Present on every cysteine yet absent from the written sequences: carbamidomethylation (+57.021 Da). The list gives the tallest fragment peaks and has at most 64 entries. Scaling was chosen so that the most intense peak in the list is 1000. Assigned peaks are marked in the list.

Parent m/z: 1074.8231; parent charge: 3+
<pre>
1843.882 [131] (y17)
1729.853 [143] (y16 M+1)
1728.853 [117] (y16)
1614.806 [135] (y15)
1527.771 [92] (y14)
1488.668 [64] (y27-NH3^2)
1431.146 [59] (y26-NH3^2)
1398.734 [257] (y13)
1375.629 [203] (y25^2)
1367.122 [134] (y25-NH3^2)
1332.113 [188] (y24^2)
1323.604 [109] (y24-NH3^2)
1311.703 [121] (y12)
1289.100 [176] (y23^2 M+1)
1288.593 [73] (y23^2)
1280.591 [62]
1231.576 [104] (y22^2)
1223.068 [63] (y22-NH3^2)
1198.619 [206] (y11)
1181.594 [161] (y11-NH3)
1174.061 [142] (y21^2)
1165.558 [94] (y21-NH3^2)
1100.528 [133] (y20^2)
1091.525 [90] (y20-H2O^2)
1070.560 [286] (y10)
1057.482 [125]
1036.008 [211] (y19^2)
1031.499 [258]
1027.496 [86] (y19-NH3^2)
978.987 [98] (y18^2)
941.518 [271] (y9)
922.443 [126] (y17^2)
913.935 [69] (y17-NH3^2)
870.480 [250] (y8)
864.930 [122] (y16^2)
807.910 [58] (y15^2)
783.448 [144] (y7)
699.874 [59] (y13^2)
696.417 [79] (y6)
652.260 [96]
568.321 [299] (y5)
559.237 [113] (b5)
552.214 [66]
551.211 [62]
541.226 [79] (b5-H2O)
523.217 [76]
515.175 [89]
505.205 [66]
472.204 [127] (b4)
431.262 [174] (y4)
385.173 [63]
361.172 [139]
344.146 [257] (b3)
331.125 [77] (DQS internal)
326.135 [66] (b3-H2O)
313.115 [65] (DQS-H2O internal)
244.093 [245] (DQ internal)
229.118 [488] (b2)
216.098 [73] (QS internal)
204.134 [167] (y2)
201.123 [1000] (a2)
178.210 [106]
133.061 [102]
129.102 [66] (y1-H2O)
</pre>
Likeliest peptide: DLDQSSNDFENLDNSESLQEASSKHNIGK selected as M+1
Certainty: good
PTMs: none

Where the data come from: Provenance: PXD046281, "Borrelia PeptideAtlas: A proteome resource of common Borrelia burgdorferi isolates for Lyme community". Source organism: Borreliella burgdorferi. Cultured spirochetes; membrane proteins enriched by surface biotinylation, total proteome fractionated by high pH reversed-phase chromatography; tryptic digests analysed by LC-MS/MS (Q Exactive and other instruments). Recorded for this sample: run type: fraction series; strain: B31-5A4; extract: total proteome, high pH reversed-phase fractionation; fraction: fraction 9.